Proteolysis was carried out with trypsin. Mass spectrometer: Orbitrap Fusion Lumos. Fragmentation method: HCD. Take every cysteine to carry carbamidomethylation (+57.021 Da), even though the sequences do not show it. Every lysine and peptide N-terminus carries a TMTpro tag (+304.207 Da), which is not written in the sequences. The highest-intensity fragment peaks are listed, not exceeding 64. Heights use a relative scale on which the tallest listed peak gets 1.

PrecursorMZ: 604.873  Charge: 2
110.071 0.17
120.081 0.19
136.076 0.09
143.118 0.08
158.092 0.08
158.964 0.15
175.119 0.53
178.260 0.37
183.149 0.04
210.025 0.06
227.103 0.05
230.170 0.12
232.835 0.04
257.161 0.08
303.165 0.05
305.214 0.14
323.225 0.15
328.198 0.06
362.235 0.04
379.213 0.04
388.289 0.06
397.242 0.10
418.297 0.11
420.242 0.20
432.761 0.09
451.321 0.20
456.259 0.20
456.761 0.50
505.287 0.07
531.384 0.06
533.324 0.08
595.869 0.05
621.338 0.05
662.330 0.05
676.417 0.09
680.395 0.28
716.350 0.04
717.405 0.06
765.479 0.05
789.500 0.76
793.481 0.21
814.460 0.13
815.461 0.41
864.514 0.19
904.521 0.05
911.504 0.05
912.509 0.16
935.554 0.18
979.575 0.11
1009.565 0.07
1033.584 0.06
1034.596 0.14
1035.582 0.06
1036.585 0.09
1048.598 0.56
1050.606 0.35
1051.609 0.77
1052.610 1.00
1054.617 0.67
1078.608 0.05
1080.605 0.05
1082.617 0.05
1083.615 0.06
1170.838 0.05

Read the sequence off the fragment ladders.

Since the precursor at m/z 604.873 has charge 2+, its neutral mass is 1207.731 Da.

Reading the y ions from the C-terminus, with water plus a proton (19.018) as the start:
y1 175.119: +156.101 = R
y(n) 676.417: +501.298 = an unread stretch
y(n) 789.500: +113.083 = L/I
Going from the last y ion to the whole peptide (MH+): 419.24 = D with the terminal +304.21

We read the b series from the N-terminus, starting from a proton (1.007):
b1 420.242: +419.235 = D with the terminal +304.21
b2 533.324: +113.082 = L/I
b3 680.395: +147.071 = F
b4 793.481: +113.086 = L/I
b5 864.514: +71.033 = A
b6 935.554: +71.040 = A
What is left from the last b ion to MH+ less water: 255.17 = possibly R + V (order not shown)

b 935.554 plus y 175.119 differs from the neutral mass plus two protons by 99.07 = V

It matches DLFLAAVR, which is 1207.725 Da by calculation. Note that the steps do not separate L from I.

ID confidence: near certain, 99%
Assigned peaks:
ion	m/z
imm F	120.08
y1-NH3	158.09
y1	175.12
y2-NH3	257.16
cleaved tag	305.21
y3-NH3	328.20
b1	420.24
b2	533.32
precursor-H2O++	595.87
y6	676.42
b3	680.40
a4	765.48
y7	789.50
b4	793.48
b5	864.51
b6	935.55